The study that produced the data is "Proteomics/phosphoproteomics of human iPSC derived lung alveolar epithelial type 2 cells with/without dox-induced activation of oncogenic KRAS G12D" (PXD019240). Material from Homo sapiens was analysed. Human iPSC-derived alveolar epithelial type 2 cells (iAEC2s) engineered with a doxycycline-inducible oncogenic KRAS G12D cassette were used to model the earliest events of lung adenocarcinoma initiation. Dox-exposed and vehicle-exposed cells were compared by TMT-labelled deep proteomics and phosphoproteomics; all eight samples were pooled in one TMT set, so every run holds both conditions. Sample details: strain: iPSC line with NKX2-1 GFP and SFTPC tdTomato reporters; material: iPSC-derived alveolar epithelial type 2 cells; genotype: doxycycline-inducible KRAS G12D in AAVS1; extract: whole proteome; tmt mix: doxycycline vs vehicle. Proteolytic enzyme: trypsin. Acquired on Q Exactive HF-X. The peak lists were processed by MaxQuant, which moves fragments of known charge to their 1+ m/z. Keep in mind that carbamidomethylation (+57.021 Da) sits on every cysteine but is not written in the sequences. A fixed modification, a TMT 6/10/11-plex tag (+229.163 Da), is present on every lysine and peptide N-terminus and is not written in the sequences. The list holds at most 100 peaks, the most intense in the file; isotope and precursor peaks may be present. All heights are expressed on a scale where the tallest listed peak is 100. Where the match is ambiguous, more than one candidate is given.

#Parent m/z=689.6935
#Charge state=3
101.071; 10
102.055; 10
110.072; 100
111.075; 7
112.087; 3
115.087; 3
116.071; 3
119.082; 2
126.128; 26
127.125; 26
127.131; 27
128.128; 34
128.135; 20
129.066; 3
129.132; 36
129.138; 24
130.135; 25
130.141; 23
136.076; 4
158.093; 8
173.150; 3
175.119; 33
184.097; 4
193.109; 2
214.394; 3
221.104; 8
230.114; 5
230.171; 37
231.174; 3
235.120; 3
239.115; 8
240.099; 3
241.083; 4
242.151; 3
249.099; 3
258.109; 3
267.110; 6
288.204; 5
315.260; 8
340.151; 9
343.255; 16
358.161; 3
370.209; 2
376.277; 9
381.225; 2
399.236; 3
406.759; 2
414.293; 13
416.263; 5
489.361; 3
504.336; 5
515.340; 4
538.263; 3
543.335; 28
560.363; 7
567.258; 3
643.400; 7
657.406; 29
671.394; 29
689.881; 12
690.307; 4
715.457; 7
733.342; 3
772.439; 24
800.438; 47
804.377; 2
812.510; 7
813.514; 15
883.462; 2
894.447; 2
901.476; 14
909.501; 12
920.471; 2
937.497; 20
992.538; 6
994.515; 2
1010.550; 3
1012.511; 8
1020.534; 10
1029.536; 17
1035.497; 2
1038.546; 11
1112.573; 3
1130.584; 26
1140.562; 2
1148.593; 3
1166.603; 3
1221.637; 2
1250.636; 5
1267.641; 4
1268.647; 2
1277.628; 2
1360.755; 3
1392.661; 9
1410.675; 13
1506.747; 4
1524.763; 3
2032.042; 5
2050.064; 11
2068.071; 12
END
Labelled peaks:
m/z 110.07: H immonium
m/z 800.44: b5
m/z 230.17: intact tag
m/z 129.13: tag reporter
m/z 128.13: tag reporter
m/z 175.12: y1
m/z 671.39: b4
m/z 657.41: y5
m/z 543.34: b3
m/z 127.13: tag reporter
m/z 1130.58: y9
m/z 127.13: tag reporter
m/z 126.13: tag reporter
m/z 130.14: tag reporter
m/z 772.44: y6
m/z 129.14: tag reporter
m/z 130.14: tag reporter
m/z 128.14: tag reporter
m/z 937.50: b6
m/z 1029.54: y8
m/z 343.26: b1
m/z 901.48: y7
m/z 414.29: b2
m/z 1410.68: b10
m/z 909.50: a6
m/z 1038.55: b7
m/z 1020.53: b7-H2O
m/z 101.07: Q immonium
m/z 102.06: E immonium
m/z 340.15: internal-EDL-H2O
m/z 1392.66: b10-H2O
m/z 158.09: y1-NH3
m/z 1012.51: y8-NH3
m/z 315.26: a1
m/z 221.10: internal-HT-H2O
m/z 239.12: internal-HT
m/z 111.08: H immonium iso1
m/z 643.40: a4
m/z 267.11: internal-EH
m/z 288.20: y2
m/z 416.26: y3
m/z 230.11: internal-TQ
m/z 1267.64: y10
m/z 515.34: a3
m/z 240.10: internal-EQ-H2O
m/z 1148.59: b8-H2O
m/z 1112.57: y9-H2O
m/z 249.10: internal-EH-H2O
m/z 231.17: intact tag iso1
m/z 1010.55: a7
m/z 1166.60: b8
m/z 242.15: internal-LQ
m/z 258.11: internal-EQ
m/z 112.09: R-NH3 immonium
m/z 399.24: y3-NH3
m/z 358.16: internal-EDL
m/z 883.46: y7-H2O
m/z 1268.65: y10 iso1
m/z 370.21: internal-LQQ
m/z 1277.63: b9-H2O
m/z 920.47: b6-NH3
Assignment: IAEQEHTQEDLQQLR, 99%
Mods: only the fixed ones
Formula: C84[13C]4H144N25[15N]O31
Monoisotopic mass: 2066.0595 Da
Bonds covered: 13 of 14
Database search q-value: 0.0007
Protein's organism: Homo sapiens
Observed mass: 2066.059 Da